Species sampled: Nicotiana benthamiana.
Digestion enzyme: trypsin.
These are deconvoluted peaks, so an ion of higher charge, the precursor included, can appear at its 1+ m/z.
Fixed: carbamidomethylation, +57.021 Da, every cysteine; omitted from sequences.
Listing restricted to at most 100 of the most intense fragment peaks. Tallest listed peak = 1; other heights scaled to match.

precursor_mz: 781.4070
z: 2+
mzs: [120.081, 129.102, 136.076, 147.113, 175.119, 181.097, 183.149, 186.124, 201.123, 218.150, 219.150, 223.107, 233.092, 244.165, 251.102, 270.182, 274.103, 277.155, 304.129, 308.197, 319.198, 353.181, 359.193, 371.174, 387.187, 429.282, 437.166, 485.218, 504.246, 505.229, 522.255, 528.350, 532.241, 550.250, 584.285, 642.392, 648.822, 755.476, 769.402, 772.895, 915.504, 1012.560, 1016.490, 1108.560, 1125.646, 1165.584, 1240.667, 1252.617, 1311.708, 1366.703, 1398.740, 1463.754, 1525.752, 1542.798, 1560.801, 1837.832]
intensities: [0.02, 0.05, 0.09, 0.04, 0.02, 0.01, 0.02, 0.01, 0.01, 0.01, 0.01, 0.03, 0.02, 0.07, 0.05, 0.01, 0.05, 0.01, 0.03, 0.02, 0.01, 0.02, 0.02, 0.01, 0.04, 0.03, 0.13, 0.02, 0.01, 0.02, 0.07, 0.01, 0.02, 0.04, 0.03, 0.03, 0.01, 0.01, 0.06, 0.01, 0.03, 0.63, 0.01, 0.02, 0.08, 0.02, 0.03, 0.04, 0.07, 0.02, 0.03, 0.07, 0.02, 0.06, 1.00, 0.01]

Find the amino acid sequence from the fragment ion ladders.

Precursor: m/z 781.4070; charge: 2+; neutral mass: 1560.799 Da.

y series, read from the C-terminus, starting from water plus a proton (19.018):
y1 147.113: +128.095 = K
y2 244.165: +97.052 = P
y4 429.282: +185.117 = a gap that may be G + K (this step gives no order)
y5 528.350: +99.068 = V
y6 642.392: +114.042 = N
y7 755.476: +113.084 = L/I
y8 915.504: +160.028 = C(+57.02)
y9 1012.560: +97.056 = P
y10 1125.646: +113.086 = L/I
y11 1240.667: +115.021 = D
y12 1311.708: +71.041 = A
y13 1398.740: +87.032 = S
From the final y ion to the full peptide (MH+): 163.07 = Y

b series | from N-terminus | start H+ (1.007):
b2 251.102: +250.095 = a gap that may be S + Y (this step gives no order)
b ion 437.166: +186.064 = a gap that may be W, or A + D, or E + G (this step gives no order)
b ion 550.250: +113.084 = L/I

These steps get as far as YSADLPCLNV{185.117}PK, leaving the gaps open. L stands for leucine or isoleucine, which have the same mass.

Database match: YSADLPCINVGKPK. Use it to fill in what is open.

- GK: calculated 185.116, observed 185.117
Calculated mass 1560.797 Da; observed 1560.799 Da.

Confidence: 99%
Peak identities: [(129.102, "y1-H2O"), (136.076, "immonium Y"), (147.113, "y1"), (186.124, "internal GK"), (223.107, "a2"), (233.092, "b2-H2O"), (244.165, "y2"), (251.102, "b2"), (274.103, "internal SAD"), (304.129, "b3-H2O"), (371.174, "internal LPC"), (387.187, "internal SADL"), (429.282, "y4"), (437.166, "b4"), (485.218, "internal PCIN"), (522.255, "a5"), (528.350, "y5"), (532.241, "b5-H2O"), (550.250, "b5"), (584.285, "internal PCINV"), (642.392, "y6"), (755.476, "y7"), (772.895, "parent-NH3(2+)"), (915.504, "y8"), (1012.560, "y9"), (1125.646, "y10"), (1240.667, "y11"), (1311.708, "y12"), (1398.740, "y13")]